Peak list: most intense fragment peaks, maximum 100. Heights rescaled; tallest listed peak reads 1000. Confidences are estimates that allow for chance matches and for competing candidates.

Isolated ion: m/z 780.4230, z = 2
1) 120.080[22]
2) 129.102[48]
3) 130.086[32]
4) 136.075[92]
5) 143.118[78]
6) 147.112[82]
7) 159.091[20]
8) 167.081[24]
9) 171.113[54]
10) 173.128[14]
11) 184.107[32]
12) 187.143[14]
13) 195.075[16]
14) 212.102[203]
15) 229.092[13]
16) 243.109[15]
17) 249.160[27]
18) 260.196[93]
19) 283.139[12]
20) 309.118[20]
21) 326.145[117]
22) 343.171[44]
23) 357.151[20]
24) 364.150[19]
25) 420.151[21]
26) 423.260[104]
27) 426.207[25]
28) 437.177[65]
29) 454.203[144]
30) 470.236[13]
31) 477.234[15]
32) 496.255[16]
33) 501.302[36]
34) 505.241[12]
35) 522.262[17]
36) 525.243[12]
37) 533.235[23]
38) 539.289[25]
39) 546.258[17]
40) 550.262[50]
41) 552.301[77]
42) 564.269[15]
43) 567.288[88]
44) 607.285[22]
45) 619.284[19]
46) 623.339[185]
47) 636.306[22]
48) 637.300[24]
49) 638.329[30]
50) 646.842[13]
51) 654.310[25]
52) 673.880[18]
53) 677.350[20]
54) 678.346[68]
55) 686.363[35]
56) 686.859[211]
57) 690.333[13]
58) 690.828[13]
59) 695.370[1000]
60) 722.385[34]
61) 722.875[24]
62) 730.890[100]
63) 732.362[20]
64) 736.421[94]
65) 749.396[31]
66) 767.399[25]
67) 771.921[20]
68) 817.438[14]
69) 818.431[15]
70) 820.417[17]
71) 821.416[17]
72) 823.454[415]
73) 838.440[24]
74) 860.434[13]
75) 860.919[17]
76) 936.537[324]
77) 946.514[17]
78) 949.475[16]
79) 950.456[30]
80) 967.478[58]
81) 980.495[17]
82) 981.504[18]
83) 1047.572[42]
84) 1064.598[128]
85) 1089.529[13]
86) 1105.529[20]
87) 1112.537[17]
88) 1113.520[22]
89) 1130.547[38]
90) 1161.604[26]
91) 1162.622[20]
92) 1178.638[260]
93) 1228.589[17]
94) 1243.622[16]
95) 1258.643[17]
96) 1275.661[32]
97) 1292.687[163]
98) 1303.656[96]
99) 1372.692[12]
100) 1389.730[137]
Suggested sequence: VAPNNQLSIAEYLK [99%]
Formula: C70H114N18O22 | Calculated monoisotopic mass: 1558.8355 Da | Explained intensity: 76% | Bond coverage: 13 of 13 | Stretches of unproven order: none
Assigned peaks:
- y1-H2O, 129.102
- y1-NH3, 130.086
- imm(Y), 136.075
- a2, 143.118
- y1, 147.112
- b2, 171.113
- internal-PN-CO, 184.107
- internal-PN, 212.102
- internal-NN, 229.092
- internal-NQ, 243.109
- y2, 260.196
- internal-APN, 283.139
- internal-PNN, 326.145
- internal-NNQ, 357.151
- internal-AEY, 364.150
- y3, 423.260
- internal-PNNQ, 454.203
- internal-NNQL, 470.236
- internal-IAEY, 477.234
- b5, 496.255
- y4, 552.301
- internal-PNNQL, 567.288
- b6-NH3, 607.285
- y5, 623.339
- y11-NH3^2+, 638.329
- y11^2+, 646.842
- y12-H2O^2+, 686.363
- y12-NH3^2+, 686.859
- y12^2+, 695.370
- y13^2+, 730.890
- y6, 736.421
- y7, 823.454
- y8, 936.537
- y9-NH3, 1047.572
- y9, 1064.598
- y10-NH3, 1161.604
- y10, 1178.638
- y11-NH3, 1275.661
- y11, 1292.687
- y12, 1389.730

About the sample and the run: enzyme=trypsin. Data were collected with HCD fragmentation on LTQ Orbitrap Elite.